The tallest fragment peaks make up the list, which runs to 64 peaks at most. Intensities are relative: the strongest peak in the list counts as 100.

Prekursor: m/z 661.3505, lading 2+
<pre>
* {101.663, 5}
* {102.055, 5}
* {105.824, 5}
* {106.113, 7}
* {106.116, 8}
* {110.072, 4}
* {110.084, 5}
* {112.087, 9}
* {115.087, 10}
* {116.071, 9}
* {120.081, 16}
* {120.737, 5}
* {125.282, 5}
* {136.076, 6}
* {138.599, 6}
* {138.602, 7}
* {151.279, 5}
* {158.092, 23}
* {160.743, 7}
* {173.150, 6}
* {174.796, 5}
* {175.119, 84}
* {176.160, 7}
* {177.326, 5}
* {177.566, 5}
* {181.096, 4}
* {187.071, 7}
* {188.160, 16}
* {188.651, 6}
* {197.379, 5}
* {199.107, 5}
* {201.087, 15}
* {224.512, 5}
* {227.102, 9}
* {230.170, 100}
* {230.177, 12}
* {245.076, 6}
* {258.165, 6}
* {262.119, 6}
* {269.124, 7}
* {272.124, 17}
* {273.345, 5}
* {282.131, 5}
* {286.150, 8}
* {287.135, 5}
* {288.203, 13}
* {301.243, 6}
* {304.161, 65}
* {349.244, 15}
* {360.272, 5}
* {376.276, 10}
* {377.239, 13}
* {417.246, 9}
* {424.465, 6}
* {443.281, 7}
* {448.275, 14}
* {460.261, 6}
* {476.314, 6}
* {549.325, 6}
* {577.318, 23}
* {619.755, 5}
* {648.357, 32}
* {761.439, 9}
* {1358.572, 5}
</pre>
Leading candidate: [TMT6plex]-FAEALAADER
Confidence: almost certain, 99%
Mods: a TMT 6/10/11-plex tag on the N-terminus
Elemental formula: C55[13C]4H93N14[15N]O19
Mass error: -0.9 ppm
Bond coverage: 7 of 9
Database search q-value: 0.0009
Protein match: Ubiquitin conjugation factor E4 B (Ube4B, Q9VK44)
Measured neutral mass: 1320.686 Da
Stretches of unproven order: A6-D8
Peak annotations:
230.170: cleaved tag
175.119: y1
304.161: y2
648.357: b4
577.318: b3
158.092: y1-NH3
272.124: AEA internal
120.081: imm F
349.244: a1
201.087: AE internal
448.275: b2
377.239: b1
761.439: b5
112.087: imm R-NH3
286.150: y2-H2O
187.071: AD internal
245.076: DE internal
549.325: a3
102.055: imm E
287.135: y2-NH3

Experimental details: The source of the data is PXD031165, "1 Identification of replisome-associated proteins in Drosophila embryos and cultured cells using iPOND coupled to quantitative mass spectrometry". The origin of the sample is Drosophila melanogaster. Sample conditions: material: whole embryos; time: 3-5 h after egg laying (post-MZT); extract: iPOND streptavidin pull-down of EdU-labelled nascent chromatin; multiplexed conditions: EdU pulse and thymidine chase replicates. Protease used: trypsin. Fragmented using HCD.